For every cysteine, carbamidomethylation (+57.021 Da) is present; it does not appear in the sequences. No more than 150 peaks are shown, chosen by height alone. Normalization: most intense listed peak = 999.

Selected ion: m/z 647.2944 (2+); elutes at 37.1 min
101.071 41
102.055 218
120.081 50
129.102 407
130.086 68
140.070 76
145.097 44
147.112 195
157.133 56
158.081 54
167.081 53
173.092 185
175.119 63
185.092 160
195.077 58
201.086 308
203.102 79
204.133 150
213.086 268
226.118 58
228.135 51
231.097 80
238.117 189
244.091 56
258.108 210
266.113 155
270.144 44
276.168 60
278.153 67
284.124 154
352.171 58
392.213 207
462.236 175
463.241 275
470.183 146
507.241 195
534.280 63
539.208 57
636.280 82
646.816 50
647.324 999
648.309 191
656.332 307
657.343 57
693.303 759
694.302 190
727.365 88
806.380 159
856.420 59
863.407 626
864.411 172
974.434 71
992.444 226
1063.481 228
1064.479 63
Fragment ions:
mz,ion
693.303,y7
863.407,y9
129.102,y1-H2O
201.086,internal-AE
213.086,b2-H2O
1063.481,y11
992.444,y10
102.055,a1
258.108,internal-AEG
392.213,y4
507.241,y5
147.112,y1
694.302,y7+i
173.092,internal-TA
864.411,y9+i
806.380,y8
284.124,b3-H2O
204.133,y2
470.183,b5-H2O
636.280,y6
231.097,b2
203.102,a2
974.434,y10-H2O
130.086,y1-NH3
1064.479,y11+i
228.135,internal-GLG
145.097,internal-TA-CO
ID: ETAEGLGEDSTGK
How sure: 0.99
Lower-ranked matches: none
Chemical formula: C51H84N14O25 | Mass error: +0.8 ppm | Share of listed intensity explained: 61% | Cleavages seen: 10 of 12 | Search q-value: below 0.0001 | Measured neutral mass: 1292.574 Da

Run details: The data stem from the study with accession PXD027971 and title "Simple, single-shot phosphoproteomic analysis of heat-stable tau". Species in the dataset: Macaca mulatta and Rattus norvegicus. Recorded for this sample: material: dorsolateral prefrontal cortex; time: 25.3 years of age; age group: aged; extract: heat-stable fraction, total lysate (unenriched). Digestion protease: trypsin. What were the spectra measured on? Q Exactive.